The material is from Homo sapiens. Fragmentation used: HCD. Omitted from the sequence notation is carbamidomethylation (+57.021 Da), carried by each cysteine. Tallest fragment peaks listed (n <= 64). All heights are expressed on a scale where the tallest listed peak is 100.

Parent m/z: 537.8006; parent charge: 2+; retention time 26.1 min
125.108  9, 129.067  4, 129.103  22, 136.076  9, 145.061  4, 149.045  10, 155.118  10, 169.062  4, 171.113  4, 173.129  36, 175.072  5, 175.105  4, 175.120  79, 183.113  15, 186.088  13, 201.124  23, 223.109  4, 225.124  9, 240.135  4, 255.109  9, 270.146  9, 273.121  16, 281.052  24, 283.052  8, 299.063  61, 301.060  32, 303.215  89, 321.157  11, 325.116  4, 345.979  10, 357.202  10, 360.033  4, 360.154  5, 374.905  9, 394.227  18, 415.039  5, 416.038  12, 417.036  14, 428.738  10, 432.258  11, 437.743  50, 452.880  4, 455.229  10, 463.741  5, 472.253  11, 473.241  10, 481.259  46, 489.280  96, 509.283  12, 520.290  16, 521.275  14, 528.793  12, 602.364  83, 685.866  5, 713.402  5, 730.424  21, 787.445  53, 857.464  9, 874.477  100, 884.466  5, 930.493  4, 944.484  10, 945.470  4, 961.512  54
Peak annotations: y1 +R = 175.120, y2 +K = 303.215, y3 +E = 432.258, y4 +G = 489.280, y5 +L = 602.364, y6 +Q = 730.424, y7 +G = 787.445, y7^2+ = 394.227, y8 +S = 874.477, y8^2+ = 437.743, y9 +S = 961.512, y9^2+ = 481.259, b2 +LS = 201.124, b5 +SGQ = 473.241, y4-NH3 = 472.253, y6-NH3 = 713.402, y6-NH3^2+ = 357.202, y8-H2O^2+ = 428.738, y9-NH3 = 944.484, b2-H2O = 183.113, b3-H2O = 270.146, b5-H2O = 455.229, a2 = 173.129, prec-H2O^2+ = 528.793, int. SG = 145.061, int. LG = 171.113, int. SS = 175.072, int. GQ = 186.088, int. SGQ-H2O = 255.109, int. SGQ = 273.121, int. SSGQ = 360.154
Best hit: LSSGQLGEKR
Match confidence: secure, 99%
Elemental formula: C44H79N15O16
Share of listed intensity explained: 72%
Cleavages seen: 9 of 9
Observed mass: 1073.587 Da